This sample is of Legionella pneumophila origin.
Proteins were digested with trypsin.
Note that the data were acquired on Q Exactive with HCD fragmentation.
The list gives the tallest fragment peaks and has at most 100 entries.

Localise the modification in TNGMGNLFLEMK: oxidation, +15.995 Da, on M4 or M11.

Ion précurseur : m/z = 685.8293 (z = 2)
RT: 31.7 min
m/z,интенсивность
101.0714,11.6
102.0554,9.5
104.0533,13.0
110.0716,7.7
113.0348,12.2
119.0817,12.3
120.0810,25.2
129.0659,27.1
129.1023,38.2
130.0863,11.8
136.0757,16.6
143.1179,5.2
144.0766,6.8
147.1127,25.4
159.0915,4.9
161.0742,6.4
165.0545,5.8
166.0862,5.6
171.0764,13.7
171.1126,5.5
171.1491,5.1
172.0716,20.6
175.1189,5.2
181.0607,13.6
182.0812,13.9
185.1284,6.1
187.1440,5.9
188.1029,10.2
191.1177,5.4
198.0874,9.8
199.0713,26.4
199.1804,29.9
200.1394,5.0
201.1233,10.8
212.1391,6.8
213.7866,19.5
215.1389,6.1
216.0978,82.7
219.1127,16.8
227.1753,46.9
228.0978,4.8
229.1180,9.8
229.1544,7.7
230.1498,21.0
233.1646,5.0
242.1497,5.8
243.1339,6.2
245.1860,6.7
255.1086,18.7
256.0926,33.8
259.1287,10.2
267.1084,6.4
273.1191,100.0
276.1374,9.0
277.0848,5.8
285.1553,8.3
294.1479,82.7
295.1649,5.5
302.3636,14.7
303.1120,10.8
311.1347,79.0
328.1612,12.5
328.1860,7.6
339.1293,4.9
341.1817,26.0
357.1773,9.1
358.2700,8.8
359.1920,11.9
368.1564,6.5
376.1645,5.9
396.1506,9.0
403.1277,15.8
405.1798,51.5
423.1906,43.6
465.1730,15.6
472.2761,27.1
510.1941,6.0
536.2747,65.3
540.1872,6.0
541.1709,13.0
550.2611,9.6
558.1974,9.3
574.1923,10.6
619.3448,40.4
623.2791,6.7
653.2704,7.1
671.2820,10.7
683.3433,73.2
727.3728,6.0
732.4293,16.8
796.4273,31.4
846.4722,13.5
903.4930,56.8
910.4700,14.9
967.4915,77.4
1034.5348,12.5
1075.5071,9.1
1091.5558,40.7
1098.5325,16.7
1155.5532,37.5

The modification sits at M11, so the peptide is TNGMGNLFLEM(ox)K. When tested against y2 at 294.1479, y5 at 683.3433 and y8 at 967.4915, the placement at M11 holds and the placement at M4 does not.

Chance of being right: 0.99
Marked peaks: 102.0554 = imm E | 104.0533 = imm M | 120.0810 = imm F | 129.1023 = y1-H2O | 130.0863 = y1-NH3 | 144.0766 = NG-CO internal | 147.1127 = y1 | 172.0716 = NG internal | 188.1029 = a2 | 198.0874 = b2-H2O | 199.0713 = b2-NH3 | 215.1389 = LE-CO internal | 216.0978 = b2 | 230.1498 = y2-CH4SO | 243.1339 = LE internal | 255.1086 = b3-H2O | 256.0926 = b3-NH3 | 273.1191 = b3 | 276.1374 = y2-H2O | 277.0848 = EM(ox) internal | 285.1553 = GNL internal | 294.1479 = y2 | 303.1120 = NGM internal | 359.1920 = y3-CH4SO | 405.1798 = y3-H2O | 423.1906 = y3 | 472.2761 = y4-CH4SO | 536.2747 = y4 | 558.1974 = b6-NH3 | 619.3448 = y5-CH4SO | 671.2820 = b7-NH3 | 683.3433 = y5 | 732.4293 = y6-CH4SO | 796.4273 = y6 | 846.4722 = y7-CH4SO | 903.4930 = y8-CH4SO | 910.4700 = y7 | 967.4915 = y8 | 1034.5348 = y9-CH4SO | 1091.5558 = y10-CH4SO | 1098.5325 = y9 | 1155.5532 = y10